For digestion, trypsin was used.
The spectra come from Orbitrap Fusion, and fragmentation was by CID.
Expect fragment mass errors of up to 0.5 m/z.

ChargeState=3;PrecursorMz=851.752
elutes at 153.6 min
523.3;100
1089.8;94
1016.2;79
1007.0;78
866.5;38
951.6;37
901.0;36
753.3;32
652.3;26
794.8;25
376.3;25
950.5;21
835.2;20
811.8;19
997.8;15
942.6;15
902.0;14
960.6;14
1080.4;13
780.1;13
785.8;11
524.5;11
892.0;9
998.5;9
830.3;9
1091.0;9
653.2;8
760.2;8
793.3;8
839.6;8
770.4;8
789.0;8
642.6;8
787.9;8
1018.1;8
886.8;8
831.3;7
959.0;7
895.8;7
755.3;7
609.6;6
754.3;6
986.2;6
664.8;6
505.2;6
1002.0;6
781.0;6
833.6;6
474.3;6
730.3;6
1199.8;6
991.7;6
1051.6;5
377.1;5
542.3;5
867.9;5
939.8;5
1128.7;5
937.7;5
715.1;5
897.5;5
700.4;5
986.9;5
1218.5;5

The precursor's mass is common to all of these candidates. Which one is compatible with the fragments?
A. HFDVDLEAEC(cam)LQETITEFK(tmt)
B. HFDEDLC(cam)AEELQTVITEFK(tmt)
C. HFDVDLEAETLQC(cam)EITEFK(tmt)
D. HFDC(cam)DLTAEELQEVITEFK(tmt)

Best fit: D

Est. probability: 99%
Peak assignments: 376.3 y1; 377.1 y1 13C; 523.3 y2; 524.5 y2 13C; 609.6 b10++; 652.3 y3; 653.2 y3 13C; 730.3 b12++; 753.3 y4; 754.3 y4 13C; 760.2 a6; 770.4 b6-H2O; 785.8 b13-H2O++; 794.8 b13++; 866.5 y5; 892.0 b15-H2O++; 901.0 b15++; 942.6 b16-H2O++; 951.6 b16++; 960.6 b8; 997.8 y15++; 1007.0 b17-H2O++; 1016.2 b17++; 1080.4 b18-H2O++; 1089.8 b18++; 1218.5 b10